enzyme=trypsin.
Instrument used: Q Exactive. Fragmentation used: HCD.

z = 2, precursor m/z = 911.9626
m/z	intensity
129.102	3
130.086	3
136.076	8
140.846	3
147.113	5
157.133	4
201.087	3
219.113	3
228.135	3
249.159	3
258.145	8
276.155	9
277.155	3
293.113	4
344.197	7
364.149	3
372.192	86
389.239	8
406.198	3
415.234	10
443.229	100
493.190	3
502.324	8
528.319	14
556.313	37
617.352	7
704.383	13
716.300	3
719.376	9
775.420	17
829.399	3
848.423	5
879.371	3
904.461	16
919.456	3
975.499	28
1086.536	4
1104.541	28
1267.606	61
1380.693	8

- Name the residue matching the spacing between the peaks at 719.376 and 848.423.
  Measured gap 129.047 versus residue mass 129.043: a match to glutamate (E).

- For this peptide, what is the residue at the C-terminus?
  Lysine, written K.

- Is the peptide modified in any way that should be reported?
  Yes. Modification entry: cyclisation to pyroglutamate on the N-terminus.

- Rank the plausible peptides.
  [Gln->pyro-Glu]-QLFAIYEAEASDLIEK (high)

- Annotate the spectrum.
  147.113 y1; 276.155 y2; 389.239 y3; 502.324 y4; 617.352 y5; 704.383 y6; 775.420 y7; 904.461 y8; 975.499 y9; 1104.541 y10; 1267.606 y11; 1380.693 y12; 372.192 b3; 443.229 b4; 556.313 b5; 719.376 b6; 848.423 b7; 919.456 b8; 129.102 y1-H2O; 130.086 y1-NH3; 258.145 y2-H2O; 1086.536 y10-H2O; 344.197 a3; 415.234 a4; 528.319 a5; 201.087 internal EA; 219.113 internal FA; 249.159 internal IY-CO; 277.155 internal IY; 293.113 internal YE; 364.149 internal YEA; 406.198 internal IYE; 493.190 internal YEAE; 136.076 imm. Y